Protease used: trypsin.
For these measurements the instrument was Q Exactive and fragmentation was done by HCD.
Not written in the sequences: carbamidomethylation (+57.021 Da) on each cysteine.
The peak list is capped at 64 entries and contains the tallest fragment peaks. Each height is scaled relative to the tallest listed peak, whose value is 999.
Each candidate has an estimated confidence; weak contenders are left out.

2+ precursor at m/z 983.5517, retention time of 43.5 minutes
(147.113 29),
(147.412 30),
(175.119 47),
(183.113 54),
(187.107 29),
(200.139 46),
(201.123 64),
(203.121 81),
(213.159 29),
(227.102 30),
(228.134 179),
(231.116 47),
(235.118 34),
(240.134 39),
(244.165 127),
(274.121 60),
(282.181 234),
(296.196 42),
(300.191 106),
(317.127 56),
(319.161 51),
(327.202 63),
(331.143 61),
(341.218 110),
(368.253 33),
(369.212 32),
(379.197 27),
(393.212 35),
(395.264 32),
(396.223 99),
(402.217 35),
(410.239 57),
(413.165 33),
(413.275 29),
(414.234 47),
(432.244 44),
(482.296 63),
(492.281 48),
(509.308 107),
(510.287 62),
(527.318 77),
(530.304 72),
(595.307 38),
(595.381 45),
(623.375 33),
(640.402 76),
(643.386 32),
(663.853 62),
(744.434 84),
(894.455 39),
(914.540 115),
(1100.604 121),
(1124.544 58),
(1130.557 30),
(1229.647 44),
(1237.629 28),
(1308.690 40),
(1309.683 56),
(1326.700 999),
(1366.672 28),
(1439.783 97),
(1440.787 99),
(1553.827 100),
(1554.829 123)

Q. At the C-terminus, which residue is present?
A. Residue: arginine (R).

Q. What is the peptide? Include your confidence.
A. LSVLNLPEGEGITLGNALR
Probability: 99%

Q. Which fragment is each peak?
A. 175.119 -> y1 | 530.304 -> y5 | 643.386 -> y6 | 744.434 -> y7 | 914.540 -> y9 | 1100.604 -> y11 | 1229.647 -> y12 | 1326.700 -> y13 | 663.853 -> y13(2+) | 1439.783 -> y14 | 1553.827 -> y15 | 201.123 -> b2 | 300.191 -> b3 | 413.275 -> b4 | 527.318 -> b5 | 640.402 -> b6 | 1308.690 -> y13-H2O | 1309.683 -> y13-NH3 | 183.113 -> b2-H2O | 282.181 -> b3-H2O | 395.264 -> b4-H2O | 509.308 -> b5-H2O | 510.287 -> b5-NH3 | 623.375 -> b6-NH3 | 187.107 -> internal SV | 200.139 -> internal LN-CO | 213.159 -> internal VL | 227.102 -> internal PE | 228.134 -> internal LN | 327.202 -> internal VLN | 341.218 -> internal LNL | 413.165 -> internal PEGE | 414.234 -> internal SVLN | 1440.787 -> y14 M+1 | 1554.829 -> y15 M+1

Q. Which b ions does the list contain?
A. b2, b3, b4, b5 and b6.

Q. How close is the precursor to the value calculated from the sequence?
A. The error is -0.3 ppm, given a calculated m/z of 983.5520.

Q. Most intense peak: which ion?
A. The peak at m/z 1326.700 belongs to y13, i.e. the last 13 residues (PEGEGITLGNALR), charge 1+.